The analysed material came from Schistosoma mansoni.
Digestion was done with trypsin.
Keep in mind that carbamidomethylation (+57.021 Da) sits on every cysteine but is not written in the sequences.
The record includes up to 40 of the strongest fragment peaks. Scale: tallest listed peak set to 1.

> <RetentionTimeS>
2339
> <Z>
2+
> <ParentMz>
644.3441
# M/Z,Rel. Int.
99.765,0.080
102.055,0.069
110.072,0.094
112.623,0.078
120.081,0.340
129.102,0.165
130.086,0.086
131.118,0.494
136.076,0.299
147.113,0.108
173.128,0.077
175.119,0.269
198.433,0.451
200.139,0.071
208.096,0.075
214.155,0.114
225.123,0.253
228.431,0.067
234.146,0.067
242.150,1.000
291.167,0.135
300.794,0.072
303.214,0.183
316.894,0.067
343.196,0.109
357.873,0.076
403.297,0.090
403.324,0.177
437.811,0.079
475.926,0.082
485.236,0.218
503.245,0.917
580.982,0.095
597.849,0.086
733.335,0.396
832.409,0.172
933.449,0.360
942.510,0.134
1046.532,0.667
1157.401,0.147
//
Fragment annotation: immonium E 102.055 | y1-H2O 129.102 | y1-NH3 130.086 | y1 147.113 | a2 214.155 | b2-NH3 225.123 | y2 234.146 | b2 242.150 | y3 291.167 | internal-QIT 343.196 | y5-H2O 485.236 | y5 503.245 | y7 733.335 | y8 832.409 | y9 933.449 | y10 1046.532
ID: IQITVTEPDGSK (prob. 0.99)
Modified residues: none
Mass error: +1.4 ppm
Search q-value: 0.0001
Residues the ladder does not order: I1-Q2, T6-E7, P8-D9